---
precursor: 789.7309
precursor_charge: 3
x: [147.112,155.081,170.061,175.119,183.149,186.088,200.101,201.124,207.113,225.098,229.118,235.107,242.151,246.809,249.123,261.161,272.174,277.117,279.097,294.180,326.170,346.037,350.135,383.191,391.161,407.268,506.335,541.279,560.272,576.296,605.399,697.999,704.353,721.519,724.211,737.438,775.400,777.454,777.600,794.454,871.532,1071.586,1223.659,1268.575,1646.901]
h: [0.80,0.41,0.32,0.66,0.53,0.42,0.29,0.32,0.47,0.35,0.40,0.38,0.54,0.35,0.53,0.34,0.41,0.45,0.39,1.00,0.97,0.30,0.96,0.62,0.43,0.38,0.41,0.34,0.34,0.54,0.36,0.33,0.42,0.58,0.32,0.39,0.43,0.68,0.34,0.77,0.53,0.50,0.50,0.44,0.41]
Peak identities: y1 +K at 147.11, y2 +F at 294.18, y3 +I at 407.27, y4 +V at 506.34, y5 +V at 605.40, y7 +GD at 777.45, b2 +YA at 235.11, b3 +D at 350.14, b5 +LL at 576.30, b6 +Q at 704.35, b7 +A at 775.40, a2 at 207.11, internal PLD at 326.17
Interpretation: YADLLQANPLDTGAM(+15.99)GDVVIFK (firm)
Modifications: oxidation on M15 | Chemical formula: C106H167N25O34S | Error: -5.0 ppm | Share of listed intensity explained: 36% | Bonds covered: 11 of 21 | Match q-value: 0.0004 | Protein: Protein TASOR (TASOR, Q9UK61) | Position in protein: 221-242 | Order not shown by the fragments: Y1-A2, N8-M15, G16-D17

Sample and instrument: Taxon: Homo sapiens. The study tests a T2A self-cleaving peptide and a non-cleavable mutant as matched controls for TurboID proximity labeling, so that the protein of interest is present in both experimental and control setups. It is applied to find interactors of the glucocorticoid receptor and the SARS-CoV-2 nucleocapsid and NSP7 proteins in doxycycline-inducible human cells. The sample was digested using trypsin. Spectra from Q Exactive HF. Multiply charged fragments may be listed at their singly charged m/z, since the data were charge-deconvoluted.